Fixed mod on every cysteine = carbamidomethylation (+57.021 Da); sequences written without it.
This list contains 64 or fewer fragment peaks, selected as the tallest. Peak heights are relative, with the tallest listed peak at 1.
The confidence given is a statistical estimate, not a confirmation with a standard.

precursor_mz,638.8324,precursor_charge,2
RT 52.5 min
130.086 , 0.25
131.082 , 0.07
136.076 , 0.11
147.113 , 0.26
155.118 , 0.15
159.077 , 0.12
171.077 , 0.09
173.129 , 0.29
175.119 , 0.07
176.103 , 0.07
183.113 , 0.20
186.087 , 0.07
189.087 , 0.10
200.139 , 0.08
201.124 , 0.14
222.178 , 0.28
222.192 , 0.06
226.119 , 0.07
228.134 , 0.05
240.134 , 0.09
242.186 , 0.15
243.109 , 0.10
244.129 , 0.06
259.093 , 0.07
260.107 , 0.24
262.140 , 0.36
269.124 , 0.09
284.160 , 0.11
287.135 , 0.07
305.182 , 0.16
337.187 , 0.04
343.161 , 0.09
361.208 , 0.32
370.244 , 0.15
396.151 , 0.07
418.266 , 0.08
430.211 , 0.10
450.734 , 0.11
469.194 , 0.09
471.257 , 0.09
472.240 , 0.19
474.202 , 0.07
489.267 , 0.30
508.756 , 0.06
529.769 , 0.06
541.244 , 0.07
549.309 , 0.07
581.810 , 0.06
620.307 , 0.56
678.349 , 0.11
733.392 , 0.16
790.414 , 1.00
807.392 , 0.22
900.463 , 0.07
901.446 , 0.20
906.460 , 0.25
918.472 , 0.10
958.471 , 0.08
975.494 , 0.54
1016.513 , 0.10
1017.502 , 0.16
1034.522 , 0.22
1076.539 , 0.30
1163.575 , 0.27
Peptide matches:
* LSTGQGLMQVDK [99%]
Modifications: none; Chemical formula: C53H93N15O19S; Monoisotopic mass: 1275.6493 Da; Precursor mass error: +0.8 ppm; Matched intensity: 71%; Backbone bonds with an ion: 11 of 11; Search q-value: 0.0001; Neutral mass: 1275.650 Da
Explained peaks: 790.414 [y7], 620.307 [y5], 975.494 [y9], 262.140 [y2], 361.208 [y3], 489.267 [y4], 1076.539 [y10], 173.129 [a2], 1163.575 [y11], 147.113 [y1], 130.086 [y1-NH3], 260.107 [internal MQ], 901.446 [y8-NH3], 183.113 [b2-H2O], 472.240 [y4-NH3], 733.392 [y6], 201.124 [b2], 159.077 [internal TG], 450.734 [y8-H2O++], 284.160 [b3-H2O], 918.472 [y8], 430.211 [internal QGLM], 243.109 [internal GQG], 189.087 [internal ST], 171.077 [internal ST-H2O], 471.257 [y4-H2O], 269.124 [internal TGQ-H2O], 343.161 [internal QVD], 958.471 [y9-NH3], 200.139 [internal QV-CO], 287.135 [internal TGQ], 900.463 [y8-H2O], 474.202 [internal MQVD], 131.082 [internal TG-CO], 186.087 [internal GQ], 529.769 [y10-H2O++], 244.129 [y2-H2O], 228.134 [internal QV]

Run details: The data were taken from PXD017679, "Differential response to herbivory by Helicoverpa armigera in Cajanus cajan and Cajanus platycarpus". Sample origin: Cajanus cajan. Sample details: material: leaf. Digestion was done with trypsin. The measurements were made on Q Exactive HF.